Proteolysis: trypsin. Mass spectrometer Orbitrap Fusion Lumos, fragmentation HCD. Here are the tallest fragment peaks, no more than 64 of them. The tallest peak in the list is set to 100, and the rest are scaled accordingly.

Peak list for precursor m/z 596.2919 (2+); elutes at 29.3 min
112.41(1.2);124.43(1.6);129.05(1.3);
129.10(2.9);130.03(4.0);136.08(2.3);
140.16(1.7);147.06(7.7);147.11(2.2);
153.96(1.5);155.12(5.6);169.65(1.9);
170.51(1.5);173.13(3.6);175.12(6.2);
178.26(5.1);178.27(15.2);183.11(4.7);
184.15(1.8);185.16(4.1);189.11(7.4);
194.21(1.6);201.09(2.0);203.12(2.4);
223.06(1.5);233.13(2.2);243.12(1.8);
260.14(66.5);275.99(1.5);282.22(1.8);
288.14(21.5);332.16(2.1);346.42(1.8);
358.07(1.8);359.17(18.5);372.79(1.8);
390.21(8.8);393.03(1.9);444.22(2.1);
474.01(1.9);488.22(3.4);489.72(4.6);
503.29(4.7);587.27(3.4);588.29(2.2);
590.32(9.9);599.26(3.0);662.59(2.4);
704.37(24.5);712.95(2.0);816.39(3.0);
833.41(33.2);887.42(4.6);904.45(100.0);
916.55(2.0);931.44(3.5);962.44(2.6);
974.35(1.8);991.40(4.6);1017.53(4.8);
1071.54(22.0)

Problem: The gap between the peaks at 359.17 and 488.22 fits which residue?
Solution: Observed 129.05, residue mass 129.04, matched to glutamate (E).

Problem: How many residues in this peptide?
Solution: Length: 11 residues.

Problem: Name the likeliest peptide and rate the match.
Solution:
  C[Propionamide]LAENSLGSAR (highly likely, 90%)

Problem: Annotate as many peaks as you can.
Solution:
m/z 175.12: y1
m/z 390.21: y4
m/z 503.29: y5
m/z 590.32: y6
m/z 704.37: y7
m/z 833.41: y8
m/z 904.45: y9
m/z 1017.53: y10
m/z 288.14: b2
m/z 359.17: b3
m/z 488.22: b4
m/z 816.39: y8-NH3
m/z 887.42: y9-NH3
m/z 444.22: y9-NH3++
m/z 147.06: a1
m/z 260.14: a2
m/z 201.09: int(AE)

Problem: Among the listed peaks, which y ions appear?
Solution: y1, y4, y5, y6, y7, y8, y9 and y10.

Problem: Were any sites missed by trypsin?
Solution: Missed cleavages: none.

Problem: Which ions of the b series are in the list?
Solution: b2, b3 and b4.

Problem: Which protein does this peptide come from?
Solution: Neural cell adhesion molecule L1 (L1CAM, A9CB47, Papio anubis), residues 379 to 389.